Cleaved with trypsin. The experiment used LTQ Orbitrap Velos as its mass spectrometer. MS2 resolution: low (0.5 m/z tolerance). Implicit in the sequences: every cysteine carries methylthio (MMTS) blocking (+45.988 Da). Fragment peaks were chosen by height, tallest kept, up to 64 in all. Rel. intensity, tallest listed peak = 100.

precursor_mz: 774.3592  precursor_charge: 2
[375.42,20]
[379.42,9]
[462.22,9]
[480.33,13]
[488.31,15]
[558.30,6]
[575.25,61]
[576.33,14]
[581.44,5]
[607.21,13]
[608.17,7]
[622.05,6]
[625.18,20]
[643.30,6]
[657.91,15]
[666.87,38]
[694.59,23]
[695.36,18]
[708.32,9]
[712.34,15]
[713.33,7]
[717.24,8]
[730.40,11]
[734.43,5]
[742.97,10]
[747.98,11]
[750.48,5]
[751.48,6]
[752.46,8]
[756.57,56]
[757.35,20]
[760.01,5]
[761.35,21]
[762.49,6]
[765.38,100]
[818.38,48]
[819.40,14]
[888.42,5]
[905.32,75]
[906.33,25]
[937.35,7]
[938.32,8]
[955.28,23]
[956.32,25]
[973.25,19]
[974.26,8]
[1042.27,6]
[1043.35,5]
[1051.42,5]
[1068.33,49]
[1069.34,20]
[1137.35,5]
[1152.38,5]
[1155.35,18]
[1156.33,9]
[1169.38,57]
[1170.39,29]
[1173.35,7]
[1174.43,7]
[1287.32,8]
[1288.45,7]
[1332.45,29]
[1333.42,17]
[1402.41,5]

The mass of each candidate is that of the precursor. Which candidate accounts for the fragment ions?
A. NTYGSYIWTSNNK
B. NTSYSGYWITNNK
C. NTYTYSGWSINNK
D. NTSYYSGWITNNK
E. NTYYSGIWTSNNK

C: NTYTYSGWSINNK.

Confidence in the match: firm
Ions assigned: 462.22 b4-H2O, 480.33 b4, 488.31 y4, 558.30 y5-NH3, 575.25 y5, 576.33 y5 13C, 625.18 b5-H2O, 643.30 b5, 657.91 y11-H2O++, 666.87 y11++, 712.34 b6-H2O, 717.24 y12++, 730.40 b6, 761.35 y6, 762.49 y6 13C, 765.38 parent-H2O++, 818.38 y7, 819.40 y7 13C, 888.42 y8-NH3, 905.32 y8, 906.33 y8 13C, 955.28 b8-H2O, 956.32 b8-NH3, 973.25 b8, 974.26 b8 13C, 1042.27 b9-H2O, 1051.42 y9-NH3, 1068.33 y9, 1069.34 y9 13C, 1152.38 y10-NH3, 1155.35 b10-H2O, 1156.33 b10-H2O 13C, 1169.38 y10, 1170.39 y10 13C, 1173.35 b10, 1287.32 b11, 1288.45 b11 13C, 1332.45 y11, 1333.42 y11 13C